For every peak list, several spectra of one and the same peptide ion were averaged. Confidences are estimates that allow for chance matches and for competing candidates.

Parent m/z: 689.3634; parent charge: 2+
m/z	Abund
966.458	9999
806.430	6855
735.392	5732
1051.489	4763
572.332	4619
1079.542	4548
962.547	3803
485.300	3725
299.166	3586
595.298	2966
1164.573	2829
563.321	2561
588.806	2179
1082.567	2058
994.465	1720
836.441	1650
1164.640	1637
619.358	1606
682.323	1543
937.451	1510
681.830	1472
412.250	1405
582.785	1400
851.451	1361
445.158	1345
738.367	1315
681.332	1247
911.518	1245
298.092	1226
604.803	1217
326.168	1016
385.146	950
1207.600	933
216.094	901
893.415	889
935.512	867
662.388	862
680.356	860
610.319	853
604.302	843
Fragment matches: y5 = 485.300 | y6 = 572.332 | y7 = 735.392 | y8 = 806.430 | y9 = 966.458 | y10 = 1079.542 | y11 = 1207.600 | y11²⁺ = 604.302 | b3 = 299.166 | b4 = 412.250 | y11-H2O²⁺ = 595.298 | y11²⁺ iso1 = 604.803
Leading candidate: GIQLC(cam)AYSPLGAK
Assignment confidence: near certain
Molecular formula: C61H100N16O18S | Bond coverage: 7 of 12 | Protein match: Deoxymugineic acid synthase 1 (DMAS1, B4F9A4) | Organism: Zea mays

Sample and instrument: In terms of species, the sample is from Zea mays. Fragmentation method: CID.